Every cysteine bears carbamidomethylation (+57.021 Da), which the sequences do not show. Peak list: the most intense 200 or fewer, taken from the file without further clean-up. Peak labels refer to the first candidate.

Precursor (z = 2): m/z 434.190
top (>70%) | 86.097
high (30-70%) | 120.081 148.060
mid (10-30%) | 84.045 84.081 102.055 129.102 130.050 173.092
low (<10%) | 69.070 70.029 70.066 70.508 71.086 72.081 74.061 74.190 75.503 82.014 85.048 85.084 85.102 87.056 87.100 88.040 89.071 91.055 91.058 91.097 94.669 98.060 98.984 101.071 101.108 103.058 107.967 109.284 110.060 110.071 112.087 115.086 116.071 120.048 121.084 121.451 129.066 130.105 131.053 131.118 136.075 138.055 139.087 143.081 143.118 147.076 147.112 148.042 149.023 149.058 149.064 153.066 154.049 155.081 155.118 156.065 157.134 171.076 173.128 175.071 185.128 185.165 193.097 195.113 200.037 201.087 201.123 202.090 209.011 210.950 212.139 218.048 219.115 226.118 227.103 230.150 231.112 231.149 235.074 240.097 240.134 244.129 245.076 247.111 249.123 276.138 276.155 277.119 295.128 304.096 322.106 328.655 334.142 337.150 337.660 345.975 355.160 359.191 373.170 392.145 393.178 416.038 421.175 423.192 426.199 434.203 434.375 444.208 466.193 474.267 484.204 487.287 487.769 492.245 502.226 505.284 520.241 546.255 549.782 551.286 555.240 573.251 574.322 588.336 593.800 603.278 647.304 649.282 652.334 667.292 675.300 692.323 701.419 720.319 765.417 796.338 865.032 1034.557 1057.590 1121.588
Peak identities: 148.060 y1, 295.128 y2, 667.292 y5, 796.338 y6, 201.087 b2, 444.208 b4, 573.251 b5, 720.319 b6, 130.050 y1-H2O, 277.119 y2-H2O, 649.282 y5-H2O, 426.199 b4-H2O, 555.240 b5-H2O, 173.092 a2, 692.323 a6, 355.160 internal EKD-H2O, 373.170 internal EKD, 392.145 internal DEF, 520.241 internal KDEF, 84.045 immonium E-H2O, 84.081 immonium K-NH3, 88.040 immonium D, 101.108 immonium K, 102.055 immonium E, 120.081 immonium F, 85.048 immonium E-H2O M+1, 85.084 immonium K-NH3 M+1, 103.058 immonium E M+1, 121.084 immonium F M+1, 131.053 y1-H2O M+1, 149.064 y1 M+1, 202.090 b2 M+1
Leading candidate: AEKDEFE
Confidence: strong
Alternatives: none
Elemental formula: C37H54N8O16; Intensity explained: 43%; Protein match: Heat shock 70 kDa protein 1A (HSPA1A, P0DMV8); Species: Homo sapiens; Measured neutral mass: 866.365 Da; Peptide ends: one end was not made by the enzyme; Order not shown by the fragments: K3-D4

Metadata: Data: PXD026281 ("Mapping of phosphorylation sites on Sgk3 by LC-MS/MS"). The sample comes from Homo sapiens. The study maps phosphorylation sites on recombinant human Sgk3 kinase purified from two expression hosts, insect Sf9 cells and human HEK 293T cells, to check stimulation loop, turn motif and hydrophobic motif phosphorylation. Each purified protein was digested with GluC and analysed by LC-MS/MS. Affinity- and ion-exchange-purified Sgk3 was reduced, alkylated with iodoacetamide, digested with GluC in urea/ammonium bicarbonate, and desalted on C18 stagetips. Nano-LC on a C18 column with a 60 min gradient, then data-dependent HCD on a Q Exactive HF or HF-X. Sample details: strain: HEK 293T cells (expression host); material: purified recombinant Sgk3 protein; extract: GluC digest. The peptides come from proteins digested with Glu-C. Fragments with a clear isotope pattern were recalculated as singly charged ions.